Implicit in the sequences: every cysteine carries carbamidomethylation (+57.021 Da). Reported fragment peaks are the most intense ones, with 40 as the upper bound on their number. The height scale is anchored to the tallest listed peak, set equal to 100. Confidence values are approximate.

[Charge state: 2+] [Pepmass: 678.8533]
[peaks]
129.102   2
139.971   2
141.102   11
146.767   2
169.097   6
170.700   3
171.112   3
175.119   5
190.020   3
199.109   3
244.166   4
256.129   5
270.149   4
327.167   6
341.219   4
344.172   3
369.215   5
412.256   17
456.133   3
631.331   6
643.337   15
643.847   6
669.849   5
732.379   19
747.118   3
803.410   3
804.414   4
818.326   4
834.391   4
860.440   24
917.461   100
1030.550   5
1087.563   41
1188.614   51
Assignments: 141.102: a2+, 169.097: b2+, 171.112: internal-GL, 175.119: y1+, 199.109: internal-PT, 256.129: internal-PTG, 270.149: b3+, 327.167: b4+, 344.172: y2-NH3+, 369.215: internal-PTGL, 631.331: y6+, 643.337: y14++, 669.849: prec-H2O++, 732.379: y7+, 803.410: y8+, 804.414: y8+ 13C, 860.440: y9+, 917.461: y10+, 1030.550: y11+, 1087.563: y12+, 1188.614: y13+
Best hit: APTGLGGATGAAAWR
Confidence: almost certain
PTMs: none | Elemental formula: C59H93N19O18 | Calculated monoisotopic mass: 1355.6946 Da | Precursor mass error: -1.9 ppm | Intensity explained: 85% | Bond coverage: 10 of 14 | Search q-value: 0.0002 | Organism: Trichoplusia ni | Stretches of unproven order: G10-W14

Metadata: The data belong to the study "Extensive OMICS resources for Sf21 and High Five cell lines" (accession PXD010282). Species in the dataset: Spodoptera frugiperda and Trichoplusia ni. Conditions of this sample: strain: High Five; material: cells; extract: tryptic peptides, high pH reversed-phase prefractionated; method: MaxQuant Andromeda peak list, HCD FTMS. Enzymatic digestion was performed using trypsin. Note that fragments of known charge are reported as if singly charged.